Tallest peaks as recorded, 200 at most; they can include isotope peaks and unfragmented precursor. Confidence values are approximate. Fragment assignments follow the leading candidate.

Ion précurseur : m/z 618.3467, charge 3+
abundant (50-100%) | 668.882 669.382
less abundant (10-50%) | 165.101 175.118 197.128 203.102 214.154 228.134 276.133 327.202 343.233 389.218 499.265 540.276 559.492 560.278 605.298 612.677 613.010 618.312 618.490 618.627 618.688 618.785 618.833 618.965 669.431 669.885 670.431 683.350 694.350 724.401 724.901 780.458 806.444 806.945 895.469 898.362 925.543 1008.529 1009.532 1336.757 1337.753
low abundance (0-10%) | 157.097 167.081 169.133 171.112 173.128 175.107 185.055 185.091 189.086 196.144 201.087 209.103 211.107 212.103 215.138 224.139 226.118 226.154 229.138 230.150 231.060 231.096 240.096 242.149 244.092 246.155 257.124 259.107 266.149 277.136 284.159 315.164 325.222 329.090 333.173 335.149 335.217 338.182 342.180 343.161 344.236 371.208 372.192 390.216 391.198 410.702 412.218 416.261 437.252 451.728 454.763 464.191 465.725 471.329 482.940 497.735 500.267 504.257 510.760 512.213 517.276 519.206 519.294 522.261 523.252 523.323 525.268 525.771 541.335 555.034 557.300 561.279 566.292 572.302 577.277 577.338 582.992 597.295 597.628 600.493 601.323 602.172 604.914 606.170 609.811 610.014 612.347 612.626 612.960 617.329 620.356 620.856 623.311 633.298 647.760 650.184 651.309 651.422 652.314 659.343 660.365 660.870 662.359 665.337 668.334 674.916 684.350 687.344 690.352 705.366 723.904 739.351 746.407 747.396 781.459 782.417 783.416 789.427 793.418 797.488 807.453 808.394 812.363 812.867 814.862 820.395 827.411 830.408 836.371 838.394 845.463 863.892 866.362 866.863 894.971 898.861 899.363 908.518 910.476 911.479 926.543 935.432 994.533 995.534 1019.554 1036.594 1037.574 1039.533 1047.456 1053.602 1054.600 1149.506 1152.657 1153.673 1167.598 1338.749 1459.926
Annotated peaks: 343.23 y3; 471.33 y4; 669.43 y6; 335.22 y6++; 797.49 y7; 925.54 y8; 1053.60 y9; 620.36 y11++; 1336.76 y12; 668.88 y12++; 806.44 y14++; 242.15 b2; 389.22 b3; 517.28 b4; 325.22 y3-H2O; 651.42 y6-H2O; 780.46 y7-NH3; 908.52 y8-NH3; 454.76 y8-NH3++; 660.37 y12-NH3++; 723.90 y13-H2O++; 724.40 y13-NH3++; 224.14 b2-H2O; 371.21 b3-H2O; 372.19 b3-NH3; 499.27 b4-H2O; 683.35 b6-H2O; 782.42 b7-H2O; 910.48 b8-H2O; 747.40 b13-NH3++; 214.15 a2; 612.35 prec-H2O+++; 612.68 prec-NH3+++; 157.10 int PS-CO; 167.08 int PS-H2O; 169.13 int PV-CO; 185.09 int PS; 197.13 int PV; 226.12 int QP; 226.15 int KP; 228.13 int VQ; 230.15 int TK; 257.12 int QQ; 266.15 int PSV-H2O; 276.13 int FQ; 284.16 int PSV; 315.16 int SVQ; 327.20 int PTK; 412.22 int QPSV; 523.32 int PTKPV; 540.28 int PSVQQ; 668.33 int PSVQQQ; 229.14 int VQ M+1; 277.14 int FQ M+1; 344.24 y3 M+1; 500.27 b4-H2O M+1; 613.01 prec-NH3+++ M+1; 620.86 y11++ M+1; 660.87 y12-NH3++ M+1; 669.38 y12++ M+1; 669.89 y12++ M+2; 670.43 y6 M+1; 684.35 b6-H2O M+1; 724.90 y13-NH3++ M+1; 781.46 y7-NH3 M+1; 783.42 b7-H2O M+1; 806.95 y14++ M+1; 807.45 y14++ M+2; 926.54 y8 M+1; 1054.60 y9 M+1; 1337.75 y12 M+1; 1338.75 y12 M+2
Candidate: QIFQPSVQQQPTKPVK
Posterior probability: 99%
Elemental formula: C84H137N23O24
Theoretical neutral mass: 1852.0207 Da
Precursor error: -1.3 ppm
Bond coverage: 10 of 15
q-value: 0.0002
Organism: Homo sapiens
Stretches of unproven order: Q1-I2, S6-V7, P11-T12, P14-K16

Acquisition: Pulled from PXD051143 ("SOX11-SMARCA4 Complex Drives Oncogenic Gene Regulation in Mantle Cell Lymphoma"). The sample originates from Homo sapiens. Conditions of this sample: strain: JVM2; material: nuclear protein extract; genotype: BioID2-SOX11 fusion; treatment: doxycycline 0.1 ug/mL and biotin 50 uM; time: 24 h; extract: streptavidin pull-down of biotinylated proteins. Enzyme used for proteolysis: trypsin. The instrument was Orbitrap Fusion Lumos, and the fragmentation method was HCD.